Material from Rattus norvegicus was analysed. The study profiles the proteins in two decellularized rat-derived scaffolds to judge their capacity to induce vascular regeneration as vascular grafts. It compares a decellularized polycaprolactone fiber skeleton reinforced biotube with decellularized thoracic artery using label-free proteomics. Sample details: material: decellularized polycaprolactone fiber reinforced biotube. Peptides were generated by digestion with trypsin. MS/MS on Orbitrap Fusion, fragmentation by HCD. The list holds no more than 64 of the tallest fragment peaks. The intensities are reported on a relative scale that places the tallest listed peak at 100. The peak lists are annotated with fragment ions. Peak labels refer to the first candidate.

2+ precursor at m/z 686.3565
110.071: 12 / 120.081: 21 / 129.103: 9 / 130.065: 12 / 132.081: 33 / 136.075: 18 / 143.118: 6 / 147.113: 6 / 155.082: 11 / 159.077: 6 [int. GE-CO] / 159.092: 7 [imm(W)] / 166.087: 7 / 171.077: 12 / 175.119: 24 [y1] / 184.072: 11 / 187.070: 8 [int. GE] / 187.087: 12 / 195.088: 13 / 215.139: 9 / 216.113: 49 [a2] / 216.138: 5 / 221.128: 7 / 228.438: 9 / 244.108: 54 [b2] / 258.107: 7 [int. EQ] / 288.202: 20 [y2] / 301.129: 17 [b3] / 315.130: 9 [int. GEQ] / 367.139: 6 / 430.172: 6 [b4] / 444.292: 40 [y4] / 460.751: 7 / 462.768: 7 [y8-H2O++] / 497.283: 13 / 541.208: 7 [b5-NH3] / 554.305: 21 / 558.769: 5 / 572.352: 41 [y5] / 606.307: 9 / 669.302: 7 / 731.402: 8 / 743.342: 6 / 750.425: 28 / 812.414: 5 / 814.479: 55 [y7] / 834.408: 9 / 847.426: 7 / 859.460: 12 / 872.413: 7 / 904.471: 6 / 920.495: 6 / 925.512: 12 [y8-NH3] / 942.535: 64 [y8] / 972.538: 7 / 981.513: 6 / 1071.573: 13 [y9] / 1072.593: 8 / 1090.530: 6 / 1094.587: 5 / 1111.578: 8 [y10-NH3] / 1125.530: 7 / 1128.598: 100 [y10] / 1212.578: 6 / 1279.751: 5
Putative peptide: GWGEQELQGVLR
Probability correct: 99%
Modifications: none
Molecular formula: C60H94N18O19
Bonds covered: 8 of 11
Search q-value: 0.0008
Order not shown by the fragments: G1-W2, E6-L7, G9-V10